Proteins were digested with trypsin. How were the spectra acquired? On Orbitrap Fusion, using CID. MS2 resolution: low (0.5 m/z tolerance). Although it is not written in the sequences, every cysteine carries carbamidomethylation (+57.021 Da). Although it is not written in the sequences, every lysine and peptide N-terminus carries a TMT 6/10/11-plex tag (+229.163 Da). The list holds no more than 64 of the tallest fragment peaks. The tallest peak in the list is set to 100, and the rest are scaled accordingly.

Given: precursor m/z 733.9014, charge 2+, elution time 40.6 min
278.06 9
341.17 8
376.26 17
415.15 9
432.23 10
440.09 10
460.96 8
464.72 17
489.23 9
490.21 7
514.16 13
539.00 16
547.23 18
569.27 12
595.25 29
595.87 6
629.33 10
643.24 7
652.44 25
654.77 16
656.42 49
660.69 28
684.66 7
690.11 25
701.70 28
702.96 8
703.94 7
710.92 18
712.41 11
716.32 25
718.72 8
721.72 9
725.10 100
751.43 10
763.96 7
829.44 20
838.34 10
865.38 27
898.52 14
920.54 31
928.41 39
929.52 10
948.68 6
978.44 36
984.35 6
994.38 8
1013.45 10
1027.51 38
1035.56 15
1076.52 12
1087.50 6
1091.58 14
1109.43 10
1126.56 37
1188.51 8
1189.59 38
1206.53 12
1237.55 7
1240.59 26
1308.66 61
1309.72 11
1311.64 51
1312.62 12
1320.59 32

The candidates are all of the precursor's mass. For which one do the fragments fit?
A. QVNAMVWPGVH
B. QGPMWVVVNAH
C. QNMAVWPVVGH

The peptide is QGPMWVVVNAH (B). Matched b and y fragment ions: 3 for A, 12 for B and 2 for C.

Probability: 0.99
Peaks accounted for: 341.17 [y3] | 415.15 [b2] | 440.09 [y4] | 643.24 [b4] | 725.10 [precursor-H2O 2+] | 829.44 [b5] | 928.41 [b6] | 929.52 [b6 13C] | 1027.51 [b7] | 1109.43 [y10] | 1126.56 [b8] | 1240.59 [b9] | 1311.64 [b10] | 1312.62 [b10 13C]